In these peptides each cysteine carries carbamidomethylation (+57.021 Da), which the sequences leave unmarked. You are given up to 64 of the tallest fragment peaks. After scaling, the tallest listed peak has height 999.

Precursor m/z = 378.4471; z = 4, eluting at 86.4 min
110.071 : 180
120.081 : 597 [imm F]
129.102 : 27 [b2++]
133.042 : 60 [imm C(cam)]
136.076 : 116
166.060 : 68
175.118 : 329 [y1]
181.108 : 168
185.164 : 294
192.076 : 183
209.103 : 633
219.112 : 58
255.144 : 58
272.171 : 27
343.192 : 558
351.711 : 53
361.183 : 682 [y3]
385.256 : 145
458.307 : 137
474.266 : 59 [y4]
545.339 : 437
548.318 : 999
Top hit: KKDSTGICFIGER
Estimated confidence: very likely, 90%
Elemental formula: C64H107N19O21S | Mass error: -1.1 ppm | Intensity explained: 30% | Bonds covered: 4 of 12 | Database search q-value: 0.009 | Taxon: Pseudomonas putida | Observed mass: 1509.759 Da

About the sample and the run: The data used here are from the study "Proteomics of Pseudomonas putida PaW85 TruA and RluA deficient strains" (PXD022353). This one is from Pseudomonas putida KT2440. Digestion: trypsin. The mass spectrometer was LTQ Orbitrap XL.